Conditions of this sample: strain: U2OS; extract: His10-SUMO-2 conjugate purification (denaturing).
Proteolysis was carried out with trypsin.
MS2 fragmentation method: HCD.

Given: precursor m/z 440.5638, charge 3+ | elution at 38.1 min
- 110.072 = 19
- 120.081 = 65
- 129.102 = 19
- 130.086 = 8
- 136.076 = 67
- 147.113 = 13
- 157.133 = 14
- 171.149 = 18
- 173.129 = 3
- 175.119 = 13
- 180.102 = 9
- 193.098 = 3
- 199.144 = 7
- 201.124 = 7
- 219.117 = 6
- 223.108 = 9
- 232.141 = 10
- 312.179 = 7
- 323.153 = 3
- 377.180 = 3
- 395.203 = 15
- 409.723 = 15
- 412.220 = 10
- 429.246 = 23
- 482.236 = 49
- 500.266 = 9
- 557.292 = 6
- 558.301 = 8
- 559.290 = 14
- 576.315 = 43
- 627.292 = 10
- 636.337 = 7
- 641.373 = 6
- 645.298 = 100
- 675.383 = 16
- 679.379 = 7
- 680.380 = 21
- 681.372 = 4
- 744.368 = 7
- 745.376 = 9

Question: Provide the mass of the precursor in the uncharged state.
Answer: Neutral mass: 1318.670 Da; formula: (m/z − 1.00728) × 3.

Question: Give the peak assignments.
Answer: 175.12 y(1), 232.14 y(2), 395.20 y(3), 482.24 y(4), 645.30 y(5), 323.15 y(5)²⁺, 744.37 y(6), 429.25 b(4), 576.32 b(5), 675.38 b(6), 627.29 y(5)-H2O, 412.22 b(4)-NH3, 558.30 b(5)-H2O, 559.29 b(5)-NH3, 377.18 TQF internal, 120.08 Imm-F, 136.08 Imm-Y

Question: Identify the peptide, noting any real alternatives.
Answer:
1) KATQFVYSYGR, confident

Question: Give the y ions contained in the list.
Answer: y1, y2, y3, y4, y5 and y6.